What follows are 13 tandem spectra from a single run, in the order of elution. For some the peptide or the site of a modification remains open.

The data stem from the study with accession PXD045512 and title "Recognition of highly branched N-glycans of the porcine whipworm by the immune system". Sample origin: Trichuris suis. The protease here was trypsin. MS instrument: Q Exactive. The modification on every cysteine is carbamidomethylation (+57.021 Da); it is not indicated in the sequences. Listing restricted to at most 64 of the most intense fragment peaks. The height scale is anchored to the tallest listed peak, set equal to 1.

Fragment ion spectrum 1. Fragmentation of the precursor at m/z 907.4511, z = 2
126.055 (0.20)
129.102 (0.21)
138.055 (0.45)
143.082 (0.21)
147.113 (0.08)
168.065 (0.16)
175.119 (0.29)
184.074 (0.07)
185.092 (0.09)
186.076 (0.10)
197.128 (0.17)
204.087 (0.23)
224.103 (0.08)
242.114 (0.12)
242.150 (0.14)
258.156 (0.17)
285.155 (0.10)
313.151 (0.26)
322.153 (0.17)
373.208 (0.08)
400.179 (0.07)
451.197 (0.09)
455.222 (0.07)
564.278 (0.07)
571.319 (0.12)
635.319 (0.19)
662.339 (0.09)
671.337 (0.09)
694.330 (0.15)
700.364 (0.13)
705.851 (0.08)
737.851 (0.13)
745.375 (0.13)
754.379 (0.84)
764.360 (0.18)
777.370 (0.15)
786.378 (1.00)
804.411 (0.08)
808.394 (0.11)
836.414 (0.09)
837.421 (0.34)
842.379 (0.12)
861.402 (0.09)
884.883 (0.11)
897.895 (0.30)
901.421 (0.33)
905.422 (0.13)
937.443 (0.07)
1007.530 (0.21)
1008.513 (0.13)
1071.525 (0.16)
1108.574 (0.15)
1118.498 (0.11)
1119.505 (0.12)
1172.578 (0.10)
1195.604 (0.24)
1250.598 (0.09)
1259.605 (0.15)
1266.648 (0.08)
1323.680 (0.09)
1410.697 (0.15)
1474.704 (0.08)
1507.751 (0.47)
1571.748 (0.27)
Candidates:
1) AAVPSGASTGIHEALEM(ox)R via the M+1 peak, probability 0.99
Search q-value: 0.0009
Peaks accounted for: 175.119 = y1, 322.153 = y2, 451.197 = y3, 564.278 = y4, 635.319 = y5, 764.360 = y6, 901.421 = y7, 1071.525 = y9, 1172.578 = y10, 1259.605 = y11, 694.330 = y13 2+, 1474.704 = y14, 737.851 = y14 2+, 1571.748 = y15, 786.378 = y15 2+, 143.082 = b2, 242.150 = b3, 258.156 = y2-CH4SO, 571.319 = y5-CH4SO, 700.364 = y6-CH4SO, 837.421 = y7-CH4SO, 1007.530 = y9-CH4SO, 1108.574 = y10-CH4SO, 1195.604 = y11-CH4SO, 1266.648 = y12-CH4SO, 662.339 = y13-CH4SO 2+, 1410.697 = y14-CH4SO, 705.851 = y14-CH4SO 2+, 1507.751 = y15-CH4SO, 754.379 = y15-CH4SO 2+, 777.370 = y15-H2O 2+, 224.103 = int. PSG-H2O, 242.114 = int. PSG, 313.151 = int. PSGA

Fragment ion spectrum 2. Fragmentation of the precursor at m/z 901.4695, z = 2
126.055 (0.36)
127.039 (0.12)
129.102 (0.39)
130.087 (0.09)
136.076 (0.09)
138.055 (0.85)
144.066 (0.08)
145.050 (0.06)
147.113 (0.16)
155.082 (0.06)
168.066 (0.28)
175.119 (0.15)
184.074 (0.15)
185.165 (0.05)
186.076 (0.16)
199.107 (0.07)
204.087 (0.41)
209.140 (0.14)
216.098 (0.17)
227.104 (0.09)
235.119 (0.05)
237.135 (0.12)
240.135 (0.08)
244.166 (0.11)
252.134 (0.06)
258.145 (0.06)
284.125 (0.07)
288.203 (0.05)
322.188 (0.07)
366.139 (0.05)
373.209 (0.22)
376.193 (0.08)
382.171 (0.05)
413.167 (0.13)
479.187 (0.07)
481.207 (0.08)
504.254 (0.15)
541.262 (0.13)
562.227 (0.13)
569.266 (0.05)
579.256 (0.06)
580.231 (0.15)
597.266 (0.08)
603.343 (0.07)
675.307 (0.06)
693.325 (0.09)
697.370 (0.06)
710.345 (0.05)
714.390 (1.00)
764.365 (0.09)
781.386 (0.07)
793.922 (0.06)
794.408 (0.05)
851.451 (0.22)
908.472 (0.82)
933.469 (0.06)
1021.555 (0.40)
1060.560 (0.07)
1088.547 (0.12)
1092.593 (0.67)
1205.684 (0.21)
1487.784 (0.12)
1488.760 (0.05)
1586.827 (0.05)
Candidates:
1) TNVN(-nh3)GGAIAIGHPLGASGGR, probability 0.70
Peaks accounted for: 175.119 = y1, 376.193 = y4, 504.254 = y6, 714.390 = y8, 851.451 = y9, 908.472 = y10, 1021.555 = y11, 1092.593 = y12, 1205.684 = y13, 603.343 = y13 2+, 1487.784 = y17, 793.922 = y18 2+, 216.098 = b2, 597.266 = b7, 710.345 = b8, 781.386 = b9, 1088.547 = b12, 697.370 = y8-NH3, 579.256 = b7-H2O, 693.325 = b8-NH3, 764.365 = b9-NH3, 569.266 = a7, 1060.560 = a12, 235.119 = int. HP

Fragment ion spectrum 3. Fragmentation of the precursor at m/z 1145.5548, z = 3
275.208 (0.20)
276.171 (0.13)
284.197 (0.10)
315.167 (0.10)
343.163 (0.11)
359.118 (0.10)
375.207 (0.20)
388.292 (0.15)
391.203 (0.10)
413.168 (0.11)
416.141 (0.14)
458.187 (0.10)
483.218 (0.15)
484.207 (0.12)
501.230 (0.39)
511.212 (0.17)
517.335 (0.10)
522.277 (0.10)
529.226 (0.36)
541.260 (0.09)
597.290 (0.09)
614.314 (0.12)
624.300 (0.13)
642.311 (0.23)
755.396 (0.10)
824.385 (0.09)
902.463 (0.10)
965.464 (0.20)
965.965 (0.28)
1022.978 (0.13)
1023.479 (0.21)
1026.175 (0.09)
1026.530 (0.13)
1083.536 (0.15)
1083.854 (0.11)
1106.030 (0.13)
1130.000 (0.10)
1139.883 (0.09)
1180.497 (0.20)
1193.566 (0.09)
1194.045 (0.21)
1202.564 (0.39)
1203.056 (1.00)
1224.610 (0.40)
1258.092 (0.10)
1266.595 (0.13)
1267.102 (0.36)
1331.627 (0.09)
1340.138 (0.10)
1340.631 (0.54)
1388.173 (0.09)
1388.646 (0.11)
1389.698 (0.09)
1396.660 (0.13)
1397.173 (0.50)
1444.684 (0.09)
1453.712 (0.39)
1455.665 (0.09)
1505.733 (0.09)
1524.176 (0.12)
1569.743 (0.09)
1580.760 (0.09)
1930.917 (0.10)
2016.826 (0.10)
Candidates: unknown

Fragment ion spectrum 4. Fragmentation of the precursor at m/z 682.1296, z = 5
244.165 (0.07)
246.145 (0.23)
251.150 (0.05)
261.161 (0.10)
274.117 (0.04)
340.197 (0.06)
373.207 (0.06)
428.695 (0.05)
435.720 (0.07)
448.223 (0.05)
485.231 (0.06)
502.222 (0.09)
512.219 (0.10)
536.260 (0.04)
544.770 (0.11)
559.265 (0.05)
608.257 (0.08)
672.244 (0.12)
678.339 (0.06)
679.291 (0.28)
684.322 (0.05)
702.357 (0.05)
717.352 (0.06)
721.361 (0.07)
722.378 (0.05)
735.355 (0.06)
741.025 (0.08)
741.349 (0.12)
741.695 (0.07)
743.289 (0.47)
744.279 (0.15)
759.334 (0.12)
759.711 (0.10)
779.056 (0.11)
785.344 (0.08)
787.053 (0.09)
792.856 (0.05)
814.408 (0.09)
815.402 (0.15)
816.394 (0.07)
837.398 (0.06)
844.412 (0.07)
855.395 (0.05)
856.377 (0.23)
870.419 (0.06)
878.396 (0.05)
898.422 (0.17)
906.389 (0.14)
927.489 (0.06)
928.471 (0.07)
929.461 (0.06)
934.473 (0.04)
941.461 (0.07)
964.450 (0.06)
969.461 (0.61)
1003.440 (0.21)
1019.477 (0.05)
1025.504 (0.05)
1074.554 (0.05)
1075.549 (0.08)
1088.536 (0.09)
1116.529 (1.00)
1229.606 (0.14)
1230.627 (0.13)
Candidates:
1) TAPNKFEALATHDTMVEVHGALNTIACSMM(ox)K via the M+2 peak, probability 0.25
2) TAPNKFEALATHDTMVEVHGALNTIACSM(ox)MK via the M+2 peak, probability 0.25
Peaks accounted for, taking the likeliest candidate: 512.219 = y4, 672.244 = y5, 743.289 = y6, 856.377 = y7, 428.695 = y7 2+, 717.352 = b20 3+, 741.025 = b21 3+, 448.223 = y4-CH4SO, 608.257 = y5-CH4SO, 679.291 = y6-CH4SO, 969.461 = b18-H2O 2+, 340.197 = int. PNK

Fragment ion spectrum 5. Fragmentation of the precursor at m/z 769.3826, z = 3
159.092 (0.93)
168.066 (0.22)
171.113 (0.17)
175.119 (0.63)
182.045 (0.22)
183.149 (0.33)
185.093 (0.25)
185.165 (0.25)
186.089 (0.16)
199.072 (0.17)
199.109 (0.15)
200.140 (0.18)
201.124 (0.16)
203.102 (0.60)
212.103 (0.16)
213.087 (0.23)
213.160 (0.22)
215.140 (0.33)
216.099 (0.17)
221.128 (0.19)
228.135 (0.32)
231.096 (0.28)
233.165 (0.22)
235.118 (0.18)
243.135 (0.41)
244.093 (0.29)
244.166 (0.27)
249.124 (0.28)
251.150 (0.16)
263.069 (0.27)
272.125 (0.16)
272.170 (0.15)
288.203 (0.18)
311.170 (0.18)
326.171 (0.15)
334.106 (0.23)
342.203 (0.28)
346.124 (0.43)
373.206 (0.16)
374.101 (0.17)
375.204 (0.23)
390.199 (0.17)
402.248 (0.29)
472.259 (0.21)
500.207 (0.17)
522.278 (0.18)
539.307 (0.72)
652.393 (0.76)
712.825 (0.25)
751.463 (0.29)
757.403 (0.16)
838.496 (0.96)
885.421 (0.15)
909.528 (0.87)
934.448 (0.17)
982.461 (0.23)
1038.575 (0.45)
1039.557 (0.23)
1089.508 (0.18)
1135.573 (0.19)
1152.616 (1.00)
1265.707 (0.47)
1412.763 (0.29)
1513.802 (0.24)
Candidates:
1) TEDM(ox)ANLTFLNEASVLHNLR via the M+2 peak, probability 0.95
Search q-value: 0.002
Organism: Trichuris suis
Peaks accounted for: 175.119 = y1, 288.203 = y2, 402.248 = y3, 539.307 = y4, 652.393 = y5, 751.463 = y6, 838.496 = y7, 909.528 = y8, 1038.575 = y9, 1152.616 = y10, 1265.707 = y11, 1412.763 = y12, 1513.802 = y13, 757.403 = y13 2+, 231.096 = b2, 346.124 = b3, 522.278 = y4-NH3, 1135.573 = y10-NH3, 213.087 = b2-H2O, 203.102 = a2, 185.165 = int. VL-CO, 186.089 = int. AN, 200.140 = int. NL-CO, 213.160 = int. VL, 215.140 = int. LT, 216.099 = int. NE-CO, 221.128 = int. TF-CO, 228.135 = int. NL, 244.093 = int. NE, 249.124 = int. TF, 251.150 = int. LH, 263.069 = int. DM(ox), 334.106 = int. DM(ox)A, 375.204 = int. FLN

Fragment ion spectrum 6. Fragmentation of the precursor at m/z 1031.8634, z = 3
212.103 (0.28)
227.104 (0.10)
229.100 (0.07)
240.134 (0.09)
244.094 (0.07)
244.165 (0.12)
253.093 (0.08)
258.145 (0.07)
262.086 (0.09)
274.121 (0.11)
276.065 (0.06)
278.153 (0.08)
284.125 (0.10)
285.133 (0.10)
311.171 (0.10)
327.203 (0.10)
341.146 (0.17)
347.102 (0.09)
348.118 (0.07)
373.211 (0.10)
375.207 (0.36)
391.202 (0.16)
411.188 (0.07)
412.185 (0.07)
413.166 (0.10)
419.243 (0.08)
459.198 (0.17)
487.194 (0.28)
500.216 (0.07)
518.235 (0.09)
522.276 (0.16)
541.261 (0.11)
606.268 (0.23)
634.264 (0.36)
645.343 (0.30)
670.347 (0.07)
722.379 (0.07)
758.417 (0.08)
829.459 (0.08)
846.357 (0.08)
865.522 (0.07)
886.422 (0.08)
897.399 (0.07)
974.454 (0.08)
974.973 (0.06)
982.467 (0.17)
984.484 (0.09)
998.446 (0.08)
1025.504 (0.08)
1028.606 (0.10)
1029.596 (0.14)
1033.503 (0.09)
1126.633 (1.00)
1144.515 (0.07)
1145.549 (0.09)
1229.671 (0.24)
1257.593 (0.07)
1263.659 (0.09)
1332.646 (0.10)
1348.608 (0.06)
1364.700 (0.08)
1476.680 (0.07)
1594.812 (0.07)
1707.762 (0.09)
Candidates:
1) SFDHFPDKVAIQLNDTHPSLAIPELMR via the M+2 peak, probability 0.90
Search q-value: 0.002
Peaks accounted for: 419.243 = y3, 645.343 = y5, 758.417 = y6, 829.459 = y7, 1029.596 = y9, 1126.633 = y10, 1229.671 = y22 2+, 487.194 = b4, 634.264 = b5, 846.357 = b7, 974.454 = b8, 1594.812 = b14-H2O, 974.973 = b17-NH3 2+, 1263.659 = b23-H2O 2+, 459.198 = a4, 606.268 = a5, 1025.504 = precursor-NH3 3+

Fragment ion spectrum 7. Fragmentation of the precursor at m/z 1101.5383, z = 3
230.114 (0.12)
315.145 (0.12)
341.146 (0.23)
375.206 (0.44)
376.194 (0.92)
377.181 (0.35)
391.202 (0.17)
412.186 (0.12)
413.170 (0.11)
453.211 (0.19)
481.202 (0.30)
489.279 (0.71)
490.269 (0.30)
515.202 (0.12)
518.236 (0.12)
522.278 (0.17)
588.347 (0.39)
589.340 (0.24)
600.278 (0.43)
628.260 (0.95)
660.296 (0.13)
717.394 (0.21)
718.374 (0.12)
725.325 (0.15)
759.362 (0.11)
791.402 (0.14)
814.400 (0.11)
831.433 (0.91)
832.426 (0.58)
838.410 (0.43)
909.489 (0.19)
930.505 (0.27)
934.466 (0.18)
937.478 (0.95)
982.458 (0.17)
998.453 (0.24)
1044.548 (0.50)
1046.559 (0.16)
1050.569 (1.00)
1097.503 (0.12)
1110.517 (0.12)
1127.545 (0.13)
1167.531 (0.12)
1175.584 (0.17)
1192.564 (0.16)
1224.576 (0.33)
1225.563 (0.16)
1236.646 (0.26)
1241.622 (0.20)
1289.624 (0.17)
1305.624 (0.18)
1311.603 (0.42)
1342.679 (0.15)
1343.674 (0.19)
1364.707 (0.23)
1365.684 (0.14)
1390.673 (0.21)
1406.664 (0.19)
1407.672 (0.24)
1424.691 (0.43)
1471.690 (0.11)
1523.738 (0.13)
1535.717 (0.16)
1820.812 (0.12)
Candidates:
1) LDDHFPLVIWQTGSGTQTNM(ox)NVNEVISNR via the M+1 peak, probability 0.75
2) LDDHFPLVIWQTGSGTQ(deam)TNM(ox)NVNEVISNR, probability 0.15
Peaks accounted for, taking the likeliest candidate: 376.194 = y3, 489.279 = y4, 588.347 = y5, 717.394 = y6, 831.433 = y7, 930.505 = y8, 1044.548 = y9, 1305.624 = y11, 1406.664 = y12, 481.202 = b4, 725.325 = b6, 838.410 = b7, 937.478 = b8, 1050.569 = b9, 1236.646 = b10, 1364.707 = b11, 814.400 = y7-NH3, 1241.622 = y11-CH4SO, 1342.679 = y12-CH4SO, 759.362 = y13-NH3 2+, 453.211 = a4, 909.489 = a8, 230.114 = int. QT, 315.145 = int. WQ, 1343.674 = y12-CH4SO iso1, 1407.672 = y12 iso1

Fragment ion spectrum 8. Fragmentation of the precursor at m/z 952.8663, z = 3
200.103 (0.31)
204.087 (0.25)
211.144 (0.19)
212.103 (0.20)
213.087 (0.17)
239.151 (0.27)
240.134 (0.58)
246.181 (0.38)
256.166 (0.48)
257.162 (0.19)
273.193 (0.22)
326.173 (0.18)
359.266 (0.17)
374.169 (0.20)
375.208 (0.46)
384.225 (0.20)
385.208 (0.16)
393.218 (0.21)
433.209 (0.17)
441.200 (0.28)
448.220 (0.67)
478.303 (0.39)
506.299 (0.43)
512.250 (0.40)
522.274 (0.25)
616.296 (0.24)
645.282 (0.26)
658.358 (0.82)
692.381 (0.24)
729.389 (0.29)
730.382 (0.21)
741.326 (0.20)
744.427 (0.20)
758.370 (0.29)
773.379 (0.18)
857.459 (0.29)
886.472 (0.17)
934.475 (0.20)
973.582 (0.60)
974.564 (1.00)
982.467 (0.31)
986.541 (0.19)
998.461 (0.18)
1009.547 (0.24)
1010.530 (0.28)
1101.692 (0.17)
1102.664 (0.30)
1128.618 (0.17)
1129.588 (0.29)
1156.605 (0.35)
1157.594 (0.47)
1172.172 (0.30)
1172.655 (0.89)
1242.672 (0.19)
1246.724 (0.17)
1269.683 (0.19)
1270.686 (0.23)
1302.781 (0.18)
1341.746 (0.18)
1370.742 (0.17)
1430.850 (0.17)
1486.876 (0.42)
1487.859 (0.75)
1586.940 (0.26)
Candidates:
1) ALAQKPDIDGFLVGGASLKPEFIQ(deam)IVK via the M+1 peak, probability 0.90
Organism: Trichuris suis
Peaks accounted for: 246.181 = y2, 359.266 = y3, 974.564 = y8, 1102.664 = y9, 1302.781 = y11, 1430.850 = y13, 1487.859 = y14, 744.427 = y14 2+, 1586.940 = y15, 1172.655 = y22 2+, 256.166 = b3, 384.225 = b4, 1009.547 = b10, 1156.605 = b11, 1269.683 = b12, 1128.618 = a11, 326.173 = int. PDI, 433.209 = int. IDGF, 441.200 = int. PDID, 729.389 = int. PEFIQ(deam)I, 1270.686 = b12 iso1

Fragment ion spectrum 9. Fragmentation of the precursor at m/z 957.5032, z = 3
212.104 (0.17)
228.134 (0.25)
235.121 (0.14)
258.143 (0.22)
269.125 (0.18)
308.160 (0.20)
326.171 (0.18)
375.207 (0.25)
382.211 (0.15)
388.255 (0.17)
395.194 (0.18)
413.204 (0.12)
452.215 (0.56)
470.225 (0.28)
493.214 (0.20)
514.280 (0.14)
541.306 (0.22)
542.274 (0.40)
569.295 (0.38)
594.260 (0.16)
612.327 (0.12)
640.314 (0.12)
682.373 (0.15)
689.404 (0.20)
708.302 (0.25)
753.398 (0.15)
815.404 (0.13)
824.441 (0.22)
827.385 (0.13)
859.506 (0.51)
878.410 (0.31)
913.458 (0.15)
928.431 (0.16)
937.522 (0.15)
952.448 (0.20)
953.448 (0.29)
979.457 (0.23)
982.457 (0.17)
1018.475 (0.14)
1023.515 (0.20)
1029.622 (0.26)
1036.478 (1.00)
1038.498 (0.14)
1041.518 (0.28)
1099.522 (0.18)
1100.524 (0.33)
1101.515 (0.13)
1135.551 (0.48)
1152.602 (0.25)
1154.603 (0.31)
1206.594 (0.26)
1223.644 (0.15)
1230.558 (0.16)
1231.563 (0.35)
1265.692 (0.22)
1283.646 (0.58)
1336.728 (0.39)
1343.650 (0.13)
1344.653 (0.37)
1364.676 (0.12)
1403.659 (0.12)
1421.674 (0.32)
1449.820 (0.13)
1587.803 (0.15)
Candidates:
1) AGYLHPGMTLIEPTSGNTGIGLAMVAAVK via the M+1 peak, probability 0.80
2) AGYLHPGMTLIEPTSGN(deam)TGIGLAMVAAVK, probability 0.10
Peaks accounted for, taking the likeliest candidate: 388.255 = y4, 689.404 = y7, 859.506 = y9, 1029.622 = y11, 542.274 = b5, 827.385 = b8, 928.431 = b9, 1041.518 = b10, 1154.603 = b11, 1283.646 = b12, 1023.515 = b10-H2O, 514.280 = a5, 228.134 = int. GIG

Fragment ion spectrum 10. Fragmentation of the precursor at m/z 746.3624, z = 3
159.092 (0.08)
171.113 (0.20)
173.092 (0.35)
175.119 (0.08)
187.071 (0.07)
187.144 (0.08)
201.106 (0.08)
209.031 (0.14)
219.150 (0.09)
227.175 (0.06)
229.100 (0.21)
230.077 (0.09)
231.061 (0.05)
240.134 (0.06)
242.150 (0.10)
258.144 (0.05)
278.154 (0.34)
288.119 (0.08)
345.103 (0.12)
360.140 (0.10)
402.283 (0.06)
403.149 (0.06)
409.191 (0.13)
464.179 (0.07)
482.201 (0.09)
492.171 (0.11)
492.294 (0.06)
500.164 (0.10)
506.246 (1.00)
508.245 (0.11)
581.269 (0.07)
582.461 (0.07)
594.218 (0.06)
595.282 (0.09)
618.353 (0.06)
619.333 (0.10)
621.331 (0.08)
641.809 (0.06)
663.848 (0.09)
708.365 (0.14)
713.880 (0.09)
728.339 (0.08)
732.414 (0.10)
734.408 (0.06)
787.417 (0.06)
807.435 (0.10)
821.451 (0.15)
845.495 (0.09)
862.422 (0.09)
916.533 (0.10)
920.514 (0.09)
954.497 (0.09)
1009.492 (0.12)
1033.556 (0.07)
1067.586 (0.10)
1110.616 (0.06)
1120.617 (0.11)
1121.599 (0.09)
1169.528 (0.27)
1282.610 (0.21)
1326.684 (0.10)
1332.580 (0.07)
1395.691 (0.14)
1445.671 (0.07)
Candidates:
1) TADDNFFVSEGHAILIPMMK via the M+1 peak, probability 0.75
2) TADDN(deam)FFVSEGHAILIPMMK, probability 0.25
Organism: Trichuris suis
Peaks accounted for, taking the likeliest candidate: 278.154 = y2, 409.191 = y3, 506.246 = y4, 619.333 = y5, 732.414 = y6, 845.495 = y7, 916.533 = y8, 1110.616 = y10, 1326.684 = y12, 663.848 = y12 2+, 173.092 = b2, 288.119 = b3, 403.149 = b4, 500.164 = b5-NH3, 345.103 = int. DDN, 360.140 = int. PMM, 492.171 = int. DDNF

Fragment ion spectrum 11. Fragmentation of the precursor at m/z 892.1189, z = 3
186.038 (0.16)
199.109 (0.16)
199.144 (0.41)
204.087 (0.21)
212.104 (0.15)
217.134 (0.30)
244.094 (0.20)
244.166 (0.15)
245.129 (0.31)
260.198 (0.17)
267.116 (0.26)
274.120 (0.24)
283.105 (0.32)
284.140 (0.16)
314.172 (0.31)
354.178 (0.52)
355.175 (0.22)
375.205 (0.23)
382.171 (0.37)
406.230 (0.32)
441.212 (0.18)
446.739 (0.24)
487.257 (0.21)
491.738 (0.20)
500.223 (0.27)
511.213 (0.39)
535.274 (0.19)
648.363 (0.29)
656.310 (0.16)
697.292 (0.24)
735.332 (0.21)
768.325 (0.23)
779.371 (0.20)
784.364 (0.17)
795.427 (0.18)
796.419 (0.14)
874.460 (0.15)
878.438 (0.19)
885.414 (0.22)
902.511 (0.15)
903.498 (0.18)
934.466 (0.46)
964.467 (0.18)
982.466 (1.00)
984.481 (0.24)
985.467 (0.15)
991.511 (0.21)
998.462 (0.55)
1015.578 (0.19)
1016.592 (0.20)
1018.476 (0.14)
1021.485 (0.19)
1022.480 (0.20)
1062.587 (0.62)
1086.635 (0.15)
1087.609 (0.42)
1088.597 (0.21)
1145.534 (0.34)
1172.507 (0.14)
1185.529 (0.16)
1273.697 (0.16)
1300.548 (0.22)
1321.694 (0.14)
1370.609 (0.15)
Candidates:
1) VVDYDTAKEYADQLGIPFLETSAK via the M+1 peak, probability 0.85
2) VVDYDTAKEYADQ(deam)LGIPFLETSAK, probability 0.05
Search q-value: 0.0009
Organism: Trichuris suis
Peaks accounted for, taking the likeliest candidate: 406.230 = y4, 535.274 = y5, 648.363 = y6, 795.427 = y7, 446.739 = y8 2+, 1062.587 = y10, 199.144 = b2, 314.172 = b3, 1021.485 = b9, 1370.609 = b12, 1022.480 = b9 iso1

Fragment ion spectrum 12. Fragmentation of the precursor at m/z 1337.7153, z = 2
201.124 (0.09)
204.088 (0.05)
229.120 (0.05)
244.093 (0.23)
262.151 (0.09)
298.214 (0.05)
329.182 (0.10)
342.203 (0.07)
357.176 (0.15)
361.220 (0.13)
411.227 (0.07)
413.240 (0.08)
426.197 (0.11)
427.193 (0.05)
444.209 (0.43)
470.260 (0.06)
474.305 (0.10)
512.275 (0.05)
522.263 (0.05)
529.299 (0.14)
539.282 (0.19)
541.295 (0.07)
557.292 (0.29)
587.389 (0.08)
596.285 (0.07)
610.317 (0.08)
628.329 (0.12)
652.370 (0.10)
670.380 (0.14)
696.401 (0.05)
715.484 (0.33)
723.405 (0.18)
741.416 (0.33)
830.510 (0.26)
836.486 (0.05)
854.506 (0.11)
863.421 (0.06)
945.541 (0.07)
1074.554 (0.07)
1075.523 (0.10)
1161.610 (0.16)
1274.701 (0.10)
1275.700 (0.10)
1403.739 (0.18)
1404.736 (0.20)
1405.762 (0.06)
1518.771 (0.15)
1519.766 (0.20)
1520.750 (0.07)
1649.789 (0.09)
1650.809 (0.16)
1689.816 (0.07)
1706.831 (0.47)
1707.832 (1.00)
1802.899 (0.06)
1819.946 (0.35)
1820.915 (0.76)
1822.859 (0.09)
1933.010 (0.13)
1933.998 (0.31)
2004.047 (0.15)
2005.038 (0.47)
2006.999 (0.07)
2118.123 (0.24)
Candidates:
1) SLQDIIAILGMDELSEDDKLIVSR via the M+1 peak, probability 0.99
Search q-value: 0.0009
Peaks accounted for: 262.151 = y2, 361.220 = y3, 474.305 = y4, 587.389 = y5, 715.484 = y6, 830.510 = y7, 945.541 = y8, 1161.610 = y10, 1274.701 = y11, 1403.739 = y12, 1518.771 = y13, 1706.831 = y15, 1933.010 = y17, 2004.047 = y18, 201.124 = b2, 329.182 = b3, 444.209 = b4, 557.292 = b5, 670.380 = b6, 741.416 = b7, 854.506 = b8, 1689.816 = y15-NH3, 1802.899 = y16-NH3, 426.197 = b4-H2O, 539.282 = b5-H2O, 652.370 = b6-H2O, 723.405 = b7-H2O, 836.486 = b8-H2O, 529.299 = a5, 229.120 = int. DI, 244.093 = int. QD, 298.214 = int. IIA, 342.203 = int. DII, 357.176 = int. LQD, 413.240 = int. DIIA, 470.260 = int. LQDI, 1275.700 = y11 iso1, 1404.736 = y12 iso1, 1519.766 = y13 iso1, 1707.832 = y15 iso1, 1933.998 = y17 iso1, 2005.038 = y18 iso1

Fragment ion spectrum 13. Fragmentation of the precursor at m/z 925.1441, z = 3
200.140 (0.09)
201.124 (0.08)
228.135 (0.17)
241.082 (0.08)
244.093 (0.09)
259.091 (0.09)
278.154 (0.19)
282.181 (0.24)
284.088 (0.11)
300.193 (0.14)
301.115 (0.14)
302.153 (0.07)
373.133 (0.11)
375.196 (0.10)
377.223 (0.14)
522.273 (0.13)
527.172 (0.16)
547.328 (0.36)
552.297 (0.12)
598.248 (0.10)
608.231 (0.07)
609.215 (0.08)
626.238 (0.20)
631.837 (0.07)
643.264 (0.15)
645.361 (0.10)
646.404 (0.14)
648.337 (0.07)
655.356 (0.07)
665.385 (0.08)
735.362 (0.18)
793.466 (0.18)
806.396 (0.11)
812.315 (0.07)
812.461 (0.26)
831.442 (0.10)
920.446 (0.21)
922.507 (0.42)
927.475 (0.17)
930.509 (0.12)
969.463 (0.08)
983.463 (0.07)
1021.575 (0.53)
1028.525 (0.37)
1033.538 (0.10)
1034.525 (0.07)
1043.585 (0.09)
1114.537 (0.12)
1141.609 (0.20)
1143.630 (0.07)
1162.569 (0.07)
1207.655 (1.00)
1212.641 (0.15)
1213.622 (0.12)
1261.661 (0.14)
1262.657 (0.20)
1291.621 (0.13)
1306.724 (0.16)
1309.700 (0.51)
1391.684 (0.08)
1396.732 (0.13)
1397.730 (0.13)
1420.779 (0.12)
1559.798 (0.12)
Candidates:
1) VQNLADAEQIVSIVEELNASASDSLR via the M+2 peak, probability 0.90
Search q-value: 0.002
Organism: Trichuris suis
Peaks accounted for: 648.337 = y6, 735.362 = y7, 806.396 = y8, 920.446 = y9, 1033.538 = y10, 1162.569 = y11, 1291.621 = y12, 228.135 = b2, 969.463 = b9, 1114.537 = y21-H2O 2+, 200.140 = a2